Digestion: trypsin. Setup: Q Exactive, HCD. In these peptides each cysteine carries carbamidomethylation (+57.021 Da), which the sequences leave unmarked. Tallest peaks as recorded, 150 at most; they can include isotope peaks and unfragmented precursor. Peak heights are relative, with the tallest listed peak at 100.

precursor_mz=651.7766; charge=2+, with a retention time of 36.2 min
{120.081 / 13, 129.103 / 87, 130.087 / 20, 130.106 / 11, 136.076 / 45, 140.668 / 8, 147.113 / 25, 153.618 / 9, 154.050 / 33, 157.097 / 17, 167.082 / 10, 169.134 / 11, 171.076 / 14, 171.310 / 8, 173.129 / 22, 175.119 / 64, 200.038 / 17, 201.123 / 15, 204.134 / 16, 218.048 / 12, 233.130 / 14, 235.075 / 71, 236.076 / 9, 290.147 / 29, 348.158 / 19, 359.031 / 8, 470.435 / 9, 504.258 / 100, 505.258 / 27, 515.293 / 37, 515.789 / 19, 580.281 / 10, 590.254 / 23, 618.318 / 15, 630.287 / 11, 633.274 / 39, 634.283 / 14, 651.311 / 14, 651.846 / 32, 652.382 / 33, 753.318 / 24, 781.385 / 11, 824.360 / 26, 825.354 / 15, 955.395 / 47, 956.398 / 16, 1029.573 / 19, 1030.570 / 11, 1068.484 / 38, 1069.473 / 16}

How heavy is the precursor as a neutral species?
A neutral mass of 1301.539 Da follows from (m/z − 1.00728) × 2.

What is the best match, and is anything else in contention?
SM(+15.99)IMAYGQDDR
P(correct): 99%
Close rivals: none

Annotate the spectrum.
136.076	immonium Y
171.076	b2-64
175.119	y1
235.075	b2
236.076	b2 M+1
290.147	y2
348.158	b3
590.254	y5
753.318	y6
824.360	y7
955.395	y8
956.398	y8 M+1
1068.484	y9

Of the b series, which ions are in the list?
b2 and b3.

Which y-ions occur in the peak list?
y1, y2, y5, y6, y7, y8 and y9.

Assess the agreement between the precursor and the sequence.
Theoretical m/z 651.7763; mass error +0.5 ppm.

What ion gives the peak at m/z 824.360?
m/z 824.360 is y7: the last 7 residues (AYGQDDR), charge 1+.